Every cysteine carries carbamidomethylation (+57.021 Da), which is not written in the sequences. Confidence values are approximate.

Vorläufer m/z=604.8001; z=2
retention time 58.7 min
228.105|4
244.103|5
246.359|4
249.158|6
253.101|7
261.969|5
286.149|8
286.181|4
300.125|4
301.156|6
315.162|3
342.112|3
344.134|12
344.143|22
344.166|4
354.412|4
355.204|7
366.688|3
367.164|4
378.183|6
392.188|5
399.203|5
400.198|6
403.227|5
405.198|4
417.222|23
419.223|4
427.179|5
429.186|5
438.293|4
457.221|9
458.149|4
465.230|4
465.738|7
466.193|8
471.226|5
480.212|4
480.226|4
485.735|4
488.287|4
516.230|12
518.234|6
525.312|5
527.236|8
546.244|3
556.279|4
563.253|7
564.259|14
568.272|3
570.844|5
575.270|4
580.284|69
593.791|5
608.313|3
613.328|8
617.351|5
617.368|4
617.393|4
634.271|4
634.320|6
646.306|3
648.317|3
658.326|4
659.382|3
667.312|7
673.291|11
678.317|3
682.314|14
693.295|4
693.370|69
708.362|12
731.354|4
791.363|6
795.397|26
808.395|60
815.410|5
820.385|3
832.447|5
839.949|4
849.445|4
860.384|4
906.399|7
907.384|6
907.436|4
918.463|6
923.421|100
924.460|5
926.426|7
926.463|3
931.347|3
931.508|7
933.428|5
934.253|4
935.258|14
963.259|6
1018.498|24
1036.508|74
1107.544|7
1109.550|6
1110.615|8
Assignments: y2-NH3 (286.149), LDD internal (344.143), y3-NH3 (400.198), y3 (417.222), b5 (516.230), y4-NH3 (563.253), y4 (580.284), y5 (693.370), y6-NH3 (791.363), y6 (808.395), y7-NH3 (906.399), y7 (923.421), y8-H2O (1018.498), y8 (1036.508), y9 (1107.544)
Sequence: TALDDLYNQR (secure, 99%)
Modified residues: none; Chemical formula: C51H81N15O19; Intensity explained: 51%; Backbone bonds with an ion: 7 of 9; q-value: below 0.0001; Protein: Uncharacterized protein C458.02c (SPAC458.02c, Q9P3W6); Protein's organism: Schizosaccharomyces pombe; Measured neutral mass: 1207.586 Da; Order not shown by the fragments: N8-R10

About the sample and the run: Species: Schizosaccharomyces pombe 927. Sample details: material: mitochondria; extract: anti-cMyc immunoprecipitate. Proteins were subjected to digestion with trypsin. The measurements were made on timsTOF Pro.